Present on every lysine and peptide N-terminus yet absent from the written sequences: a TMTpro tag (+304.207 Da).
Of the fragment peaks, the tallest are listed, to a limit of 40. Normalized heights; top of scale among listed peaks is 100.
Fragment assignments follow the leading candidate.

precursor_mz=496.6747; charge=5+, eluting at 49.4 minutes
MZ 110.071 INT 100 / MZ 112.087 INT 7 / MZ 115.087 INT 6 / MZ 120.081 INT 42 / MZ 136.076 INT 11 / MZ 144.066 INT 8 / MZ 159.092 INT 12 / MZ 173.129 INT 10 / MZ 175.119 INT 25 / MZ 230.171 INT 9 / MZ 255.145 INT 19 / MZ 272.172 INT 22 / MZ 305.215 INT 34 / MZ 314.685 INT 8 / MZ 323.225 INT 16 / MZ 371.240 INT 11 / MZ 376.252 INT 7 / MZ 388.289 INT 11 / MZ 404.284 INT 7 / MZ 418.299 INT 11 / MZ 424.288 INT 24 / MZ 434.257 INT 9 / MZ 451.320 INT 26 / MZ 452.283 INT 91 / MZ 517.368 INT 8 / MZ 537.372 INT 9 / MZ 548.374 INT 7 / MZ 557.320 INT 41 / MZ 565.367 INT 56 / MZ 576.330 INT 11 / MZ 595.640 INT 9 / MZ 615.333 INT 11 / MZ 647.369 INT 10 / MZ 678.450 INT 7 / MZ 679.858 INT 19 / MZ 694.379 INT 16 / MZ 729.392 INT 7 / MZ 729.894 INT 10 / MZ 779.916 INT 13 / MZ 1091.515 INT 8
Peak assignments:
175.119	y1
272.172	y2
371.240	y3
557.320	y4
694.379	y5
615.333	y9++
679.858	y10++
729.392	y11++
779.916	y12++
452.283	b1
565.367	b2
678.450	b3
255.145	y2-NH3
424.288	a1
537.372	a2
110.071	immonium H
112.087	immonium R-NH3
120.081	immonium F
159.092	immonium W
305.215	whole tag
729.894	y11++ isotope
Shortlist:
1. FLLQDTVELREHHWVPR (confidence 0.99)
Chemical formula: C108[13C]7H176N30[15N]2O29
Calculated monoisotopic mass: 2478.3457 Da
Matched intensity: 75%
Bonds covered: 12 of 16
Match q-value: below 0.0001
From protein: Eukaryotic translation initiation factor 4 gamma 2 (EIF4G2, P78344)
Species: Homo sapiens
Neutral mass: 2478.337 Da
Order not fixed by the main ion series: Q4-D5, L9-H12

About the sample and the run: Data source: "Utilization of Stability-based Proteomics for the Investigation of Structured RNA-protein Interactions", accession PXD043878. Sample species: Homo sapiens. Experimental condition: strain: LNCaP; material: nuclear lysate. Proteins were digested with trypsin. Recorded with HCD fragmentation (instrument: Orbitrap Exploris 480).